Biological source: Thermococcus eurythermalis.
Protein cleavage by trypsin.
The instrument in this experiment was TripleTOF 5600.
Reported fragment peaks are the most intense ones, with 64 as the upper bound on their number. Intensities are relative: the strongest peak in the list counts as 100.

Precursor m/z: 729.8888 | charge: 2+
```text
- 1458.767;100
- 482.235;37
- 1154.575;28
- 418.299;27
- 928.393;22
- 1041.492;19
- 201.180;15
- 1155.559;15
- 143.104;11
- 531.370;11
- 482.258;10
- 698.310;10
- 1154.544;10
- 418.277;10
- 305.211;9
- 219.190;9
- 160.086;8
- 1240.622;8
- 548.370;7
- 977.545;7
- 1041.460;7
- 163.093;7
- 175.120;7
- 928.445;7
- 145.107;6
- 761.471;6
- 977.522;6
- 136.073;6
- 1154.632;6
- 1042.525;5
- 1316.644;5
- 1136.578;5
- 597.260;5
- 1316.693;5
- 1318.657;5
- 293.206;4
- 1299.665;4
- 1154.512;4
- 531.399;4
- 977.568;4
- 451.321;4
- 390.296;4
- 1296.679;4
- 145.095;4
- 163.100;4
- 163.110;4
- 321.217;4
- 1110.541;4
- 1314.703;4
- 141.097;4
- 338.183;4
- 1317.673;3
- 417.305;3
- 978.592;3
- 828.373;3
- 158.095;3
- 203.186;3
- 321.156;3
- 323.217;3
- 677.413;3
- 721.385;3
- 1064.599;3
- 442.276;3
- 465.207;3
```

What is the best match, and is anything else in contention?
(+304.21)-LITETDSGYR
Probability correct: 0.99

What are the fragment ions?
1458.767,prec
482.235,y4
418.299,b1
928.393,y8
1041.492,y9
531.370,b2
698.310,y6
305.211,whole tag
977.545,b6
175.120,y1
761.471,b4
136.073,Y immonium
597.260,y5
390.296,a1
338.183,y2
158.095,y1-NH3
321.156,y2-NH3
721.385,prec-NH3++
1064.599,b7
465.207,y4-NH3